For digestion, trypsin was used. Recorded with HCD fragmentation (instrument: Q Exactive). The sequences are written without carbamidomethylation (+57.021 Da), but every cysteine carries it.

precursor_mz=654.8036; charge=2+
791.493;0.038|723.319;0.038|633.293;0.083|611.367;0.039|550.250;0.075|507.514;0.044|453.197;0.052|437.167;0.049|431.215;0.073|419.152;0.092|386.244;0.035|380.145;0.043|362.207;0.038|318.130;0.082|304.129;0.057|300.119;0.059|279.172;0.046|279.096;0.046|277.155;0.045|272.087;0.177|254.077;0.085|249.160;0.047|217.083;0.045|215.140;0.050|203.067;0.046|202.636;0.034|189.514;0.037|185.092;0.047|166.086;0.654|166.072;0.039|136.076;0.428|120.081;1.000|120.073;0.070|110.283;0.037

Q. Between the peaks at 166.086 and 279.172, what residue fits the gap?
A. The two peaks differ by 113.086; this matches leucine or isoleucine (L/I), residue mass 113.084.

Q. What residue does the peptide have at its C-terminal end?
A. Phenylalanine, symbol F.

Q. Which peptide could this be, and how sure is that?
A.
  DSSFLTTDYIF [99%]

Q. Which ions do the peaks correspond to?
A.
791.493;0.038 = n/a|723.319;0.038 = n/a|633.293;0.083 = b6-18|611.367;0.039 = n/a|550.250;0.075 = b5|507.514;0.044 = n/a|453.197;0.052 = n/a|437.167;0.049 = b4|431.215;0.073 = internal LTTD|419.152;0.092 = b4-18|386.244;0.035 = n/a|380.145;0.043 = internal TDY|362.207;0.038 = internal FLT|318.130;0.082 = internal TTD|304.129;0.057 = n/a|300.119;0.059 = internal TTD-18|279.172;0.046 = y2|279.096;0.046 = internal DY|277.155;0.045 = internal YI|272.087;0.177 = b3-18|254.077;0.085 = n/a|249.160;0.047 = internal YI-28|217.083;0.045 = internal TD|215.140;0.050 = internal LT|203.067;0.046 = b2|202.636;0.034 = n/a|189.514;0.037 = n/a|185.092;0.047 = n/a|166.086;0.654 = y1|166.072;0.039 = n/a|136.076;0.428 = imm Y|120.081;1.000 = imm F|120.073;0.070 = n/a|110.283;0.037 = n/a

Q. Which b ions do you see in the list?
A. b2, b4 and b5.

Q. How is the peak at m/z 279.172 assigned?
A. Peak at m/z 279.172, assigned y2: the last 2 residues (IF), charge 1+.

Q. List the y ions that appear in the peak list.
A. y1 and y2.